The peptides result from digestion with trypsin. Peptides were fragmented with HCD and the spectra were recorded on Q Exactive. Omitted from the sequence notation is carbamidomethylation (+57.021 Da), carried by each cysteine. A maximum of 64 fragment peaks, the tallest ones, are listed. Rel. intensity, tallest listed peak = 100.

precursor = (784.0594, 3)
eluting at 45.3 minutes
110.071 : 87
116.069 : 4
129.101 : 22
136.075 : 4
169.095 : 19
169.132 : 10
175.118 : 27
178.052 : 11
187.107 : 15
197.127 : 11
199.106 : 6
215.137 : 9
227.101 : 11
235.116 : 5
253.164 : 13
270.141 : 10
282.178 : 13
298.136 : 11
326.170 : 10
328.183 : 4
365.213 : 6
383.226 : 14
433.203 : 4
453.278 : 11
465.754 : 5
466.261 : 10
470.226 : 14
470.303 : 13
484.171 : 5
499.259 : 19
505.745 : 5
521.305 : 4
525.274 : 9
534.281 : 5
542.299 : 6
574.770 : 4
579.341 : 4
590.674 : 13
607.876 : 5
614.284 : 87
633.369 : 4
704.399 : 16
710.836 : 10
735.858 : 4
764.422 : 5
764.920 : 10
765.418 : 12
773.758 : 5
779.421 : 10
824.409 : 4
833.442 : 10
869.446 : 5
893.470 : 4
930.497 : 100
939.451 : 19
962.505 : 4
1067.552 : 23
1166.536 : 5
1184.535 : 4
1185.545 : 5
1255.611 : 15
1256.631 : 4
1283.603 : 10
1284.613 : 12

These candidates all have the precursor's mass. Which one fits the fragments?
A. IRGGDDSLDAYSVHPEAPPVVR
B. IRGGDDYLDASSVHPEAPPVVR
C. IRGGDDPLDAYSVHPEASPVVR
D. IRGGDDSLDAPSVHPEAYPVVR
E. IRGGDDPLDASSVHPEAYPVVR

E - IRGGDDPLDASSVHPEAYPVVR. Count the b and y ions that match: 4 for A, 4 for B, 7 for C, 14 for D and 17 for E.

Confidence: 99%
Identified fragments:
  110.07 immonium H
  136.08 immonium Y
  169.10 internal-SV-H2O
  169.13 internal-PV-CO
  175.12 y1
  187.11 internal-SV
  197.13 internal-PV
  199.11 internal-PE-CO
  227.10 internal-PE
  235.12 internal-HP
  253.16 b2-NH3
  298.14 internal-PEA
  326.17 internal-DPL
  453.28 y4-NH3
  465.75 y8^2+
  470.23 b9^2+
  470.30 y4
  499.26 b5
  505.75 b10^2+
  525.27 y9-H2O^2+
  534.28 y9^2+
  614.28 b6
  633.37 y5
  704.40 y6
  710.84 b14^2+
  824.41 b8
  833.44 y7
  930.50 y8
  939.45 b9
  1067.55 y9
  1166.54 b12-H2O
  1184.54 b12
  1185.55 b12 M+1
  1255.61 a13
  1283.60 b13
  1284.61 b13 M+1